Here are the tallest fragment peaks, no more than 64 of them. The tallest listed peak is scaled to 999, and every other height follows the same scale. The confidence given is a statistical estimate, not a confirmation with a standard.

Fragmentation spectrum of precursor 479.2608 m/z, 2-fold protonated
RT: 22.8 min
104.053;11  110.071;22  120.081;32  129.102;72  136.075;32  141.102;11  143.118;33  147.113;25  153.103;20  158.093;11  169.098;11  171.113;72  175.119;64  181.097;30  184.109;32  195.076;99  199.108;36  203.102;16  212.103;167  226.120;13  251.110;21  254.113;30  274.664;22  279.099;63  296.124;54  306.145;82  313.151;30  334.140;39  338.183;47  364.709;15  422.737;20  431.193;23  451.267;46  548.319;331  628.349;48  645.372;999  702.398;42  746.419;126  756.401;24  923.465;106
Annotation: 175.12 -> y_1 +R, 338.18 -> y_2 +Y, 451.27 -> y_3 +L, 548.32 -> y_4 +P, 274.66 -> y_4^2+, 645.37 -> y_5 +P, 746.42 -> y_6 +T, 212.10 -> b_2 +NP, 313.15 -> b_3 +T, 158.09 -> y_1-NH3, 628.35 -> y_5-NH3, 364.71 -> y_6-H2O^2+, 195.08 -> b_2-NH3, 296.12 -> b_3-NH3, 184.11 -> a_2, 171.11 -> internal-PT-CO, 181.10 -> internal-PT-H2O, 199.11 -> internal-PT, 136.08 -> Imm-Y
First choice: NPTPPLYR
Conf.: high
Next best: none in contention
Bonds covered: 6 of 7
Stretches of unproven order: N1-P2

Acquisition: The sample was obtained from Acipenser baerii. Digestion of the proteins employed trypsin. These spectra were measured on Orbitrap Exploris 480.